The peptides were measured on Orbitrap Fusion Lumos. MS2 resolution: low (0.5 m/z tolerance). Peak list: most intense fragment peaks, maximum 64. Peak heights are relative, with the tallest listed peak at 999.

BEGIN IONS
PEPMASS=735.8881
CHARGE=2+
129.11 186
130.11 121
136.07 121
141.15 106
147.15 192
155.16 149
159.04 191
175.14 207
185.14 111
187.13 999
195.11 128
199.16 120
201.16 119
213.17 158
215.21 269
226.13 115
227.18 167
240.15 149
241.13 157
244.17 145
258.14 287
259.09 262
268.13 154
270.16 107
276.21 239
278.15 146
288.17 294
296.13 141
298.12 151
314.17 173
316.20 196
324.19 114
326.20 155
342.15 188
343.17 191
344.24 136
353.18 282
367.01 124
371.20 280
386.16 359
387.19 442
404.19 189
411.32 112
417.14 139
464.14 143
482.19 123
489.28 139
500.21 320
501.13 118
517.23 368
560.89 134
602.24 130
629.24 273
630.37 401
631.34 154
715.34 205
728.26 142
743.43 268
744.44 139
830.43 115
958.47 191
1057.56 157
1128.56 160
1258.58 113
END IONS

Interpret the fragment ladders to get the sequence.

Taking the precursor at m/z 735.8881 with its charge of 2+, we get a neutral mass of 1469.762 Da.

The y-ion series, read from the C-terminus, with a start of 19.018 (water plus a proton):
y1 147.15: +128.13 = K/Q
y2 276.21: +129.06 = E
y3 404.19: +127.98 = K/Q
y4 517.23: +113.04 = L/I
y5 630.37: +113.14 = L/I
y6 743.43: +113.06 = L/I
y? 1258.58: +515.15 = a gap of unknown composition
From the last y ion to the intact peptide (MH+): 212.19 = a gap, perhaps D + P, or L/I + V

b fragments, read from the N-terminus, starting with one proton (1.007):
b2 213.17: +212.16 = a gap, perhaps D + P, or L/I + V
b3 314.17: +101.00 = T
b4 371.20: +57.03 = G
b5 500.21: +129.01 = E
b6 629.24: +129.03 = E
b7 728.26: +99.02 = V

Reading, N- to C-terminus: {212.16}TGEEVLLL(K/Q)E(K/Q) (unresolved stretches are given as masses). L stands for leucine or isoleucine, which have the same mass.

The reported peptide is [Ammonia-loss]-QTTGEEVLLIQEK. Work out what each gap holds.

The gap of 212.16 is [Ammonia-loss]-QT, calculated 212.080.
Whole peptide: calculated 1469.761 Da, measured 1469.762.

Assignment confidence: 99%
Marked peaks: {"129.11": "y1-H2O", "147.15": "y1", "185.14": "a2", "195.11": "b2-H2O", "213.17": "b2", "258.14": "y2-H2O", "276.21": "y2", "296.13": "b3-H2O", "314.17": "b3", "343.17": "a4", "353.18": "b4-H2O", "371.20": "b4", "386.16": "y3-H2O", "387.19": "y3-NH3", "404.19": "y3", "482.19": "b5-H2O", "500.21": "b5", "501.13": "b5 13C", "517.23": "y4", "629.24": "b6", "630.37": "y5", "631.34": "y5 13C", "728.26": "b7", "743.43": "y6", "744.44": "y6 13C", "1258.58": "y11"}